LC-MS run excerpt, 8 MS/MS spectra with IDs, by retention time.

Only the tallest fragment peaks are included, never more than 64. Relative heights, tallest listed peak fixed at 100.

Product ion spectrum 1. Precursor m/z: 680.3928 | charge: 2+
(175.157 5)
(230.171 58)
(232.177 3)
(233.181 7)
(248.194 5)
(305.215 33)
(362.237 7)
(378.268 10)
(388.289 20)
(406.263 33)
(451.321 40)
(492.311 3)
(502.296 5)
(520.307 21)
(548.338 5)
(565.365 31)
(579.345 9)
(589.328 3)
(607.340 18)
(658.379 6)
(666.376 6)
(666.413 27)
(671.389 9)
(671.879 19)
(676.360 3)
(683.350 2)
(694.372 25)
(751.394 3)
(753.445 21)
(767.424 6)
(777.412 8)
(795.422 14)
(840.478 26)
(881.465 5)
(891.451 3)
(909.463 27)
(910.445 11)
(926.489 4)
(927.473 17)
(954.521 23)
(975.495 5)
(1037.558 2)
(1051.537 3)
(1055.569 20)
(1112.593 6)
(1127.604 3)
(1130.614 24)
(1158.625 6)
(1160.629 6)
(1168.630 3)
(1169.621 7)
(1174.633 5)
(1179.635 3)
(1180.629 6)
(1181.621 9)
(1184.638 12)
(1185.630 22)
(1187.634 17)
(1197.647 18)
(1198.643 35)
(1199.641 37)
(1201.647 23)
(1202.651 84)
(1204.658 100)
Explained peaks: 451.32 (y1), 305.22 (intact tag), 406.26 (b1), 565.37 (y2), 909.46 (b6), 666.41 (y3), 840.48 (y5), 694.37 (b4), 954.52 (y6), 520.31 (b2), 753.45 (y4), 671.88 (p-NH3++), 607.34 (b3), 795.42 (b5), 378.27 (a1), 671.39 (p-H2O++), 579.35 (a3), 777.41 (b5-H2O), 767.42 (a5), 666.38 (a4), 881.47 (a6), 502.30 (b2-H2O), 548.34 (y2-NH3), 492.31 (a2), 676.36 (b4-H2O), 589.33 (b3-H2O), 891.45 (b6-H2O)
ID: (tmtpro)-TNSSTNK(tmtpro)
Posterior probability: 99%
Competing matches: none close
Chemical formula: C44[13C]14H100N12[15N]4O20
Cleavages seen: 6 of 6
Order not fixed by the main ion series: none

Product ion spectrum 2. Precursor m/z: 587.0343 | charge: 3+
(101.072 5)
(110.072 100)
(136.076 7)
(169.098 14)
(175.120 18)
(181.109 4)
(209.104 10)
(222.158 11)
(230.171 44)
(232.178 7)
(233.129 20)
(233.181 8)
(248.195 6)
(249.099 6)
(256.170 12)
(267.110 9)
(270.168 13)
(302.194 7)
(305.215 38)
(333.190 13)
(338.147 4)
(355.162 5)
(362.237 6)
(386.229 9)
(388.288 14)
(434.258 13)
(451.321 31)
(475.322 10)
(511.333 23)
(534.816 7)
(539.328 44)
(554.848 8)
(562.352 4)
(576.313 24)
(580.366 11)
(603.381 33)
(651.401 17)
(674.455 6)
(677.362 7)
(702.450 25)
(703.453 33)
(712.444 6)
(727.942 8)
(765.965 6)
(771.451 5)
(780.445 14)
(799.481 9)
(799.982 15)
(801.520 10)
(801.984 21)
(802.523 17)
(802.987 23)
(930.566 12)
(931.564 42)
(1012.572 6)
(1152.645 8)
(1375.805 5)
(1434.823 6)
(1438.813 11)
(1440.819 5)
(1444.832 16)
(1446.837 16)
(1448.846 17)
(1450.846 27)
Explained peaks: 305.22 (intact tag), 451.32 (y1), 651.40 (y3), 780.45 (y4), 434.26 (b1), 580.37 (y2), 554.85 (b4++), 562.35 (y2-H2O)
ID: (tmtpro)-EK(tmtpro)IEAEK(tmtpro)
Posterior probability: 85%
Competing matches: (tmtpro)-EK(tmtpro)LEAEK(tmtpro) [5%]
Chemical formula: C60[13C]21H138N12[15N]6O23
Cleavages seen: 5 of 6
Order not fixed by the main ion series: K2-I3

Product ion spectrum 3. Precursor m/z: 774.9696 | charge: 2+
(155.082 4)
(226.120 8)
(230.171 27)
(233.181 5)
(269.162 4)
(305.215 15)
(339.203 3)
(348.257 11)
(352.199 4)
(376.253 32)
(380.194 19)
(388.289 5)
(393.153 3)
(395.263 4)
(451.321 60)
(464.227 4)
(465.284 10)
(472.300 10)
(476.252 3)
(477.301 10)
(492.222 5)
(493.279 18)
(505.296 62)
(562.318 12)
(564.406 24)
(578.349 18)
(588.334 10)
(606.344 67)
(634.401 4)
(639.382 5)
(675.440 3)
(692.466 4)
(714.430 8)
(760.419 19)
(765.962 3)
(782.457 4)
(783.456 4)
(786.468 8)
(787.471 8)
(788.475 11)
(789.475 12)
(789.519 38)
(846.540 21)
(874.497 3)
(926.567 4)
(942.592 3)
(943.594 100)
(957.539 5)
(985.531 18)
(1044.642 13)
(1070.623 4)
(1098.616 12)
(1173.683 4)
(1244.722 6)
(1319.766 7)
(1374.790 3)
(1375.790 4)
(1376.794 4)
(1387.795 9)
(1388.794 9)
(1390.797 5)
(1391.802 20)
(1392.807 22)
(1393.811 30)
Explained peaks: 943.59 (y6), 606.34 (b3), 505.30 (b2), 451.32 (y1), 789.52 (y4), 376.25 (b1), 564.41 (y2), 846.54 (y5), 380.19 (PGPQ internal), 760.42 (b5), 985.53 (b7), 578.35 (a3), 493.28 (PGPQI internal), 305.22 (intact tag), 1044.64 (y7), 1098.62 (b8), 348.26 (a1), 588.33 (b3-H2O), 477.30 (a2), 472.30 (y6++), 226.12 (PQ internal), 957.54 (a7), 1070.62 (a8), 155.08 (PG internal), 395.26 (y4++), 1173.68 (y8), 692.47 (y3), 926.57 (y6-NH3), 675.44 (y3-NH3), 339.20 (PQI internal), 765.96 (p-H2O++)
ID: (tmtpro)-AETPGPQIK(tmtpro)
Posterior probability: 99%
Competing matches: none close
Chemical formula: C57[13C]14H119N13[15N]4O20
Cleavages seen: 8 of 8
Order not fixed by the main ion series: none

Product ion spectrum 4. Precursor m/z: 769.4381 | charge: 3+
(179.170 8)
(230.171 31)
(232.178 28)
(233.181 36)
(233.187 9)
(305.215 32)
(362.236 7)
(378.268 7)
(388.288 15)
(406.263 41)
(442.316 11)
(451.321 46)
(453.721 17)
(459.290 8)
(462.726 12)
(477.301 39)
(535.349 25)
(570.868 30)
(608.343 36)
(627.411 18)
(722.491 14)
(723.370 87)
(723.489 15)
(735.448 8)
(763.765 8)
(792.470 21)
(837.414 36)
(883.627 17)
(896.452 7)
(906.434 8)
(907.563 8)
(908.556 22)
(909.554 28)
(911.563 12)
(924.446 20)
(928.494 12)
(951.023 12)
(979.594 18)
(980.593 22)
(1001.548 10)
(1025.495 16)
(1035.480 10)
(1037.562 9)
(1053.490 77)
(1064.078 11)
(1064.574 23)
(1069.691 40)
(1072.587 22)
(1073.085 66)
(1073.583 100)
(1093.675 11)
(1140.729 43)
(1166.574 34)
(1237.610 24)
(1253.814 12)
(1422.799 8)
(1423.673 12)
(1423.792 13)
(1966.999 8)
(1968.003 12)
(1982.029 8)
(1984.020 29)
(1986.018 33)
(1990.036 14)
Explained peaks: 723.37 (b4), 1053.49 (b7), 451.32 (y1), 1140.73 (y5), 406.26 (b1), 1069.69 (y4), 477.30 (b2), 608.34 (b3), 837.41 (b5), 1166.57 (b8), 305.22 (intact tag), 570.87 (y5++), 535.35 (y4++), 1237.61 (b9), 792.47 (y9++), 924.45 (b6), 627.41 (y6++), 883.63 (y2), 1025.50 (a7), 928.49 (b12++), 951.02 (y12++), 1423.67 (b11), 1253.81 (y6), 442.32 (y2++), 1035.48 (b7-H2O), 459.29 (b2-H2O), 735.45 (y8++), 763.77 (p-NH3+++), 906.43 (b6-H2O), 896.45 (a6), 378.27 (a1)
ID: (tmtpro)-TAMDNSEIAGEK(tmtpro)K(tmtpro)
Posterior probability: 99%
Competing matches: none close
Chemical formula: C80[13C]21H171N19[15N]6O32S
Cleavages seen: 11 of 12
Order not fixed by the main ion series: G10-E11

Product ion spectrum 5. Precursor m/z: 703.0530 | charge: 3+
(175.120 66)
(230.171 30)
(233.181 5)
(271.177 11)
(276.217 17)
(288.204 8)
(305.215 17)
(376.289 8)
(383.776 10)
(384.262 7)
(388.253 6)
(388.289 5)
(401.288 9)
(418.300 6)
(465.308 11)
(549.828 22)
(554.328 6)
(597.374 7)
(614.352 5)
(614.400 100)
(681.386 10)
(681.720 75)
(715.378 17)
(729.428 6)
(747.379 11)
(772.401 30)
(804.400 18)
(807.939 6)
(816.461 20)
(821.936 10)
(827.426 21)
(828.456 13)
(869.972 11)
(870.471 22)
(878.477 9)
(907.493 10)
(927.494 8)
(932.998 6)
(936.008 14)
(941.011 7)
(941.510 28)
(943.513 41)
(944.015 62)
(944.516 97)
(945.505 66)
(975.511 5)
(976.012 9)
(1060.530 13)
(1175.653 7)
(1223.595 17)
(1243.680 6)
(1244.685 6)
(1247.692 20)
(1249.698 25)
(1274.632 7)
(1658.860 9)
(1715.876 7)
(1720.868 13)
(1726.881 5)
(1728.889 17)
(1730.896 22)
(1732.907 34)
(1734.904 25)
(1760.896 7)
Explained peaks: 614.40 (y5), 681.72 (p-CH4SO+++), 945.51 (y8), 175.12 (y1), 816.46 (y7), 804.40 (b8++), 305.22 (intact tag), 1223.60 (y10), 1060.53 (y9), 828.46 (y11++), 747.38 (b7++), 271.18 (y2-NH3), 401.29 (y3), 927.49 (y8-H2O), 288.20 (y2), 384.26 (y3-NH3), 597.37 (y5-NH3), 729.43 (y6)
ID: (tmtpro)-M(ox)K(tmtpro)YDESDNVLIR
Posterior probability: 99%
Competing matches: none close
Chemical formula: C79[13C]14H153N19[15N]4O29S
Cleavages seen: 11 of 11
Order not fixed by the main ion series: none

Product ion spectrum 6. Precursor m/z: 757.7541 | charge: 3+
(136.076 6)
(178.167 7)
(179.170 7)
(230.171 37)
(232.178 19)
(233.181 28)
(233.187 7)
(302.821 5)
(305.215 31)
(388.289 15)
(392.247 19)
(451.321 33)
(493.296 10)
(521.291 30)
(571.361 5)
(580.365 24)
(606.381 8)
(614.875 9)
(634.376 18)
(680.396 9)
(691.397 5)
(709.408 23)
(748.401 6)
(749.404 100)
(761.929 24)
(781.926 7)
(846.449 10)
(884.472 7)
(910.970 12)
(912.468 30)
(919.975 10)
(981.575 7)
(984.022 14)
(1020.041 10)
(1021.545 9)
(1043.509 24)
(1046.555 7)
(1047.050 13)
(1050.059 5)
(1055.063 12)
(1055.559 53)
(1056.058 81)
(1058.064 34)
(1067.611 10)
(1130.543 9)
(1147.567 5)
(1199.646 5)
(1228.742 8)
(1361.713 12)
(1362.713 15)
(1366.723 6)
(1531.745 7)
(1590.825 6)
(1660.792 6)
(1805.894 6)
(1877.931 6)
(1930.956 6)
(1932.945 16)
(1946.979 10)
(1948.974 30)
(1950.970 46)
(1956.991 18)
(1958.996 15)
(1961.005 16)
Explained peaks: 749.40 (b4), 451.32 (y1), 305.22 (intact tag), 912.47 (b5), 521.29 (b2), 580.37 (y2), 1043.51 (b6), 761.93 (y7++), 709.41 (y3), 392.25 (b1), 634.38 (b3), 910.97 (b10++), 846.45 (b9++), 493.30 (a2), 680.40 (y6++), 1130.54 (b7), 614.88 (y5++), 1228.74 (y5), 606.38 (a3), 884.47 (a5), 781.93 (b8++), 136.08 (immonium Y), 691.40 (y3-H2O), 571.36 (y4++)
ID: (tmtpro)-SELDYMSK(tmtpro)EEK(tmtpro)
Posterior probability: 99%
Competing matches: none close
Chemical formula: C81[13C]21H166N16[15N]6O32S
Cleavages seen: 10 of 10
Order not fixed by the main ion series: none

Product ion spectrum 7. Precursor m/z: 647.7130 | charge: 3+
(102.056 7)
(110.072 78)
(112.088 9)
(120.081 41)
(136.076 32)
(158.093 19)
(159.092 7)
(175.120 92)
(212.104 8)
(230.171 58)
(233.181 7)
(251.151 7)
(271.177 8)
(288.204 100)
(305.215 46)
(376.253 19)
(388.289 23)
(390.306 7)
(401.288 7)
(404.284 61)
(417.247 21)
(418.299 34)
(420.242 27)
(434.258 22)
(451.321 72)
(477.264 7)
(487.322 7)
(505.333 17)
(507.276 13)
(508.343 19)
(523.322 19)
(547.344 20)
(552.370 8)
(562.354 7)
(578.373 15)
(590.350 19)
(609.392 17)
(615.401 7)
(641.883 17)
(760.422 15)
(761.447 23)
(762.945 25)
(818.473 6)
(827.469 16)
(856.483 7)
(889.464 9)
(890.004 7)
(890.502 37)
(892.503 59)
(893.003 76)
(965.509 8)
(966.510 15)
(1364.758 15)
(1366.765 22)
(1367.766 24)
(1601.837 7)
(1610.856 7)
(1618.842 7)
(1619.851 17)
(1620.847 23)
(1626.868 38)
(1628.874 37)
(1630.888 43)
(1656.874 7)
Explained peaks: 288.20 (y2), 175.12 (y1), 305.22 (intact tag), 420.24 (b1), 762.95 (b8++), 761.45 (y10++), 417.25 (y3), 158.09 (y1-NH3), 641.88 (b6++), 827.47 (b9++), 760.42 (y6), 507.28 (b2), 889.46 (y7), 112.09 (immonium R-NH3), 271.18 (y2-NH3), 102.06 (immonium E)
ID: (tmtpro)-DSLK(tmtpro)ETIEELR
Posterior probability: 99%
Competing matches: none close
Chemical formula: C72[13C]14H147N17[15N]4O28
Cleavages seen: 8 of 10
Order not fixed by the main ion series: L3-K4, I7-E8

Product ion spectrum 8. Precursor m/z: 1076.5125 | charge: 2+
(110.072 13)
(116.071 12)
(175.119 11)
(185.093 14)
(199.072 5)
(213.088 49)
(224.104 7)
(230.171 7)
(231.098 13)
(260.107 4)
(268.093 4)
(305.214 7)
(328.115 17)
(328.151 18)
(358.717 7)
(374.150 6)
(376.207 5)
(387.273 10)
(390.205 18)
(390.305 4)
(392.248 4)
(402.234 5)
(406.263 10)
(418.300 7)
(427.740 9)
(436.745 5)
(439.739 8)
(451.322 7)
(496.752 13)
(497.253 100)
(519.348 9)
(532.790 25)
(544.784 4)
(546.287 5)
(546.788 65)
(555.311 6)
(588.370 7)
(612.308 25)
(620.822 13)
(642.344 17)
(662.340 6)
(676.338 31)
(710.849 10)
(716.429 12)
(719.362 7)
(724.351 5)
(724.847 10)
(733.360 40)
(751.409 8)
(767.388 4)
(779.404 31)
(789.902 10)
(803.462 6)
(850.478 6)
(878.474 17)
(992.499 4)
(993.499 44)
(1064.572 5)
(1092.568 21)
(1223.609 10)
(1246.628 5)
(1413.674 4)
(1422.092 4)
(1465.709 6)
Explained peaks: 213.09 (y2-H2O), 993.50 (b6), 733.36 (b10++), 676.34 (b9++), 779.40 (b4), 612.31 (b8++), 1092.57 (b7), 328.15 (y3), 642.34 (b3), 878.47 (b5), 328.12 (DPD internal), 110.07 (immonium H), 231.10 (y2), 116.07 (y1), 1223.61 (b8), 789.90 (b11++), 724.85 (b10-NH3++), 751.41 (a4), 305.21 (intact tag), 555.31 (b2), 1465.71 (b10), 374.15 (MQN internal), 850.48 (a5), 724.35 (b10-H2O++), 1064.57 (a7), 392.25 (b1), 260.11 (MQ internal)
ID: (tmtpro)-SYSHVDVMQNIMDPDP
Posterior probability: 99%
Competing matches: none close
Chemical formula: C86[13C]7H143N21[15N]2O31S2
Cleavages seen: 14 of 15
Order not fixed by the main ion series: M12-D13

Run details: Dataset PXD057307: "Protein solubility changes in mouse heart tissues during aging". The sample analysed here came from Mus musculus. Sample details: material: heart tissue; fraction: 31. The peptides result from digestion with trypsin. The peptide ions were fragmented by HCD; the mass spectrometer was Q Exactive HF.